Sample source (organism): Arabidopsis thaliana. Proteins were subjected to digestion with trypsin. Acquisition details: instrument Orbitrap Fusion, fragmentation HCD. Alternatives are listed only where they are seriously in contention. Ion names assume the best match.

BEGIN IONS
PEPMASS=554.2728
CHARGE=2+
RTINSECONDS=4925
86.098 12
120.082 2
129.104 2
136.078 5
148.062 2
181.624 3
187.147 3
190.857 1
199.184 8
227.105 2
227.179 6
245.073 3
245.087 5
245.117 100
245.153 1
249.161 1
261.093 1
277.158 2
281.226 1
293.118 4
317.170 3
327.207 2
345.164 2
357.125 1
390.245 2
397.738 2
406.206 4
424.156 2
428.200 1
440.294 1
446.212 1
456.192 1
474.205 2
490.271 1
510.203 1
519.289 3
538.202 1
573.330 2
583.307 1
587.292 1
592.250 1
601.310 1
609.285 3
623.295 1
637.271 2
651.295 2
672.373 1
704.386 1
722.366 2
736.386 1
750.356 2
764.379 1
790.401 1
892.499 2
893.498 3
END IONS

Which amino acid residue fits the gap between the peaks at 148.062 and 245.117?
Difference 97.055, in line with proline (P) (residue mass 97.053).

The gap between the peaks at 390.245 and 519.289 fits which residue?
With a residue mass of 129.043, glutamate (E) matches the gap of 129.044.

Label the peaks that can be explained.
148.062	y1
245.117	y2
227.179	b2
390.245	b3
519.289	b4
764.379	b7
227.105	y2-H2O
199.184	a2
736.386	a7
261.093	int EM
277.158	int LY
293.118	int YE
345.164	int MGGV
406.206	int LYE
86.098	Imm-L/I
136.078	Imm-Y

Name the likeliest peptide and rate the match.
ILYEMGGVPE
Confidence in the match: near certain

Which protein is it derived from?
Large ribosomal subunit protein uL16c (rpl16, P56793), residues 102 to 111.

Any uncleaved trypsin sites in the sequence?
There are none.

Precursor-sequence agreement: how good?
The m/z should be 554.2732 in theory, so the error is -0.7 ppm.

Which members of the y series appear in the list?
y1 and y2.